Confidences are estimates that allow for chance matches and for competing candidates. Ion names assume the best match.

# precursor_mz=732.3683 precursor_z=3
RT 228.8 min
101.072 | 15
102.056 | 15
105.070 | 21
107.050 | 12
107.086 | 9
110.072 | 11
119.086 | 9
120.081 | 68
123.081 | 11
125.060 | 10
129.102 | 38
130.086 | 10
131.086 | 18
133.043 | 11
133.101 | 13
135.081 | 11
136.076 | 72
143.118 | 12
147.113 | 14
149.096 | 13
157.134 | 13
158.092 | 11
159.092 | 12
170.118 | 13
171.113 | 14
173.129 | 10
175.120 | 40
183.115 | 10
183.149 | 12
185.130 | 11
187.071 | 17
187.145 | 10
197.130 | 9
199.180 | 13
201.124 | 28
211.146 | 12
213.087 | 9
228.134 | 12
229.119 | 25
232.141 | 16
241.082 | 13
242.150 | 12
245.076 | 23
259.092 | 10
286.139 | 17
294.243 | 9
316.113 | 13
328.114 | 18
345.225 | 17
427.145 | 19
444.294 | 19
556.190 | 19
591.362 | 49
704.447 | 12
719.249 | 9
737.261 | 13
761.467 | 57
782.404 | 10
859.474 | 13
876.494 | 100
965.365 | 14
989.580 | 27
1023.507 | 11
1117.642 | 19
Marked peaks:
175.120	y_1 +R
232.141	y_2 +G
345.225	y_3 +L
444.294	y_4 +V
591.362	y_5 +F
704.447	y_6 +I
761.467	y_7 +G
876.494	y_8 +N(deam)
989.580	y_9 +L
1117.642	y_11 +GA
259.092	b_2 +EE
737.261	b_6
965.365	b_8 +ID
158.092	y_1-NH3
859.474	y_8-NH3
241.082	b_2-H2O
427.145	b_4-H2O
556.190	b_5-H2O
719.249	b_6-H2O
102.056	a_1
143.118	internal-IG-CO
157.134	internal-AL-CO
171.113	internal-IG
185.130	internal-AL
187.071	internal-AD
201.124	internal-ID-CO
229.119	internal-ID
242.150	internal-IGA
245.076	internal-DE
286.139	internal-DIG
316.113	internal-EAD
120.081	F immonium
136.076	Y immonium
Peptide candidates:
* EEADEYIDIGALN(deam)GIFVLGR	99%
Mods: deamidation on N13; Formula: C98H151N23O34; Calculated mass: 2194.0794 Da; Explained intensity: 67%; Cleavages seen: 13 of 19; Source protein: ATP-citrate synthase (ACLY, P53396); Protein's organism: Homo sapiens; Order not shown by the fragments: A3-Y6, I7-D8, G10-A11

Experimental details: Organism: Homo sapiens. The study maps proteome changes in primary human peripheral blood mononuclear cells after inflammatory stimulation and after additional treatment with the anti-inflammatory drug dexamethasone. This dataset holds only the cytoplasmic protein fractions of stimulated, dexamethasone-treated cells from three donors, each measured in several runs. Recorded for this sample: material: peripheral blood mononuclear cells; treatment: inflammatory stimulation plus dexamethasone; extract: cytoplasmic proteins. Proteins were proteolysed with trypsin. Fragmentation: HCD.